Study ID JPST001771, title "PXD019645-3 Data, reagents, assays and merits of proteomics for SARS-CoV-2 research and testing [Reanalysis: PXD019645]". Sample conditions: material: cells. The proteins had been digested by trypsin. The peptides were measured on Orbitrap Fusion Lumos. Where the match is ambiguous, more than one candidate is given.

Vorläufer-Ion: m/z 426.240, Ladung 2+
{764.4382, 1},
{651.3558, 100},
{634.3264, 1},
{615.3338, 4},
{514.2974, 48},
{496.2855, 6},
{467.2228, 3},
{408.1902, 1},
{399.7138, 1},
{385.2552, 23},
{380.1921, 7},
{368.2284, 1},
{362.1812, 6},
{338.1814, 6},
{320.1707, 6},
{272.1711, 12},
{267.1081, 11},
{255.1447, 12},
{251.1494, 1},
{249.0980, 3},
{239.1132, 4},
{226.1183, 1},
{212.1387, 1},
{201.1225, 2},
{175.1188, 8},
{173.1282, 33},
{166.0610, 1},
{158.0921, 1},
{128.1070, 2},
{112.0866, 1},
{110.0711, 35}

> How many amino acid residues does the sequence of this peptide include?
Peptide length = 7 residues.

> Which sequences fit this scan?
- SIHEIPR (very high)

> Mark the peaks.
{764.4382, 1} y6,
{651.3558, 100} y5,
{634.3264, 1} y5-NH3,
{615.3338, 4} n/a,
{514.2974, 48} y4,
{496.2855, 6} y4-H2O,
{467.2228, 3} b4,
{408.1902, 1} n/a,
{399.7138, 1} n/a,
{385.2552, 23} y3,
{380.1921, 7} internal IHE,
{368.2284, 1} y3-NH3,
{362.1812, 6} internal IHE-H2O,
{338.1814, 6} b3,
{320.1707, 6} b3-H2O,
{272.1711, 12} y2,
{267.1081, 11} internal HE,
{255.1447, 12} y2-NH3,
{251.1494, 1} internal IH,
{249.0980, 3} internal HE-H2O,
{239.1132, 4} internal HE-CO,
{226.1183, 1} n/a,
{212.1387, 1} n/a,
{201.1225, 2} b2,
{175.1188, 8} y1,
{173.1282, 33} a2,
{166.0610, 1} n/a,
{158.0921, 1} y1-NH3,
{128.1070, 2} n/a,
{112.0866, 1} Imm-R-NH3,
{110.0711, 35} Imm-H

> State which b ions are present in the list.
b2, b3 and b4.

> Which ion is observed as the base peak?
The signal at m/z 651.3558 is annotated y5: the last 5 residues (HEIPR), charge 1+.

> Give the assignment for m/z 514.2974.
Peak at m/z 514.2974, assigned y4: the last 4 residues (EIPR), charge 1+.